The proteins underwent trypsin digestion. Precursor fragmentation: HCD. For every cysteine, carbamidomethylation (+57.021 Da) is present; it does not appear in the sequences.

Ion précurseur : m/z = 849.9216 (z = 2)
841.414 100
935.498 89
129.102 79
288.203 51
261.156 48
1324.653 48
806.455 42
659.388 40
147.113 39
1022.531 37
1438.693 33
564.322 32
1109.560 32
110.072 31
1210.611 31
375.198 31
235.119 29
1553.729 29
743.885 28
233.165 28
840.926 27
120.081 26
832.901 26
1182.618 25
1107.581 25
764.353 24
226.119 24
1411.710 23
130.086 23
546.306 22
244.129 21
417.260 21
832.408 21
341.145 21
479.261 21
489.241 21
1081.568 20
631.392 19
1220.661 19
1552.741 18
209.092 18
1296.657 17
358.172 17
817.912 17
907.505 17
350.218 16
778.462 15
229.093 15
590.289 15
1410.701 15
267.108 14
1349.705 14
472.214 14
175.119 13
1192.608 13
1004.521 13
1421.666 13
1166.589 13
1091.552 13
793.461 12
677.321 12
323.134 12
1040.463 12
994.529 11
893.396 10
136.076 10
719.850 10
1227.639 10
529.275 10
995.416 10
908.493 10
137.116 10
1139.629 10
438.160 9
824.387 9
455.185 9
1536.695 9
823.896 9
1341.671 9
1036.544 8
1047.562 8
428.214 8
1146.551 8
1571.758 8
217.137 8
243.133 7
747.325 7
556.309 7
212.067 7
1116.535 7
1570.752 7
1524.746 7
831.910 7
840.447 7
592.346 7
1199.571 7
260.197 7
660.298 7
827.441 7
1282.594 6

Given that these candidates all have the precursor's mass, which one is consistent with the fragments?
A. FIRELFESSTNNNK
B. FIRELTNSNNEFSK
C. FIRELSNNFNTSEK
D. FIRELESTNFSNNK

A fits best. Matched b and y ions: 21 for A, 10 for B, 10 for C and 13 for D.

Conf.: near certain, 99%
Peaks accounted for:
- 120.081: imm F
- 129.102: y1-H2O
- 130.086: y1-NH3
- 147.113: y1
- 229.093: int NN
- 233.165: a2
- 243.133: int EL
- 244.129: y2-NH3
- 358.172: y3-NH3
- 375.198: y3
- 417.260: b3
- 472.214: y4-NH3
- 489.241: y4
- 529.275: b4-NH3
- 546.306: b4
- 590.289: y5
- 631.392: a5
- 659.388: b5
- 660.298: y6-NH3
- 677.321: y6
- 719.850: b12 2+
- 747.325: y7-NH3
- 764.353: y7
- 778.462: a6
- 806.455: b6
- 840.926: p-H2O 2+
- 841.414: p-NH3 2+
- 893.396: y8
- 907.505: a7
- 935.498: b7
- 994.529: a8
- 1004.521: b8-H2O
- 1022.531: b8
- 1040.463: y9
- 1081.568: a9
- 1091.552: b9-H2O
- 1109.560: b9
- 1182.618: a10
- 1192.608: b10-H2O
- 1210.611: b10
- 1282.594: y11
- 1296.657: a11
- 1324.653: b11
- 1410.701: a12
- 1411.710: a12 isotope
- 1421.666: b12-NH3
- 1438.693: b12
- 1524.746: a13
- 1552.741: b13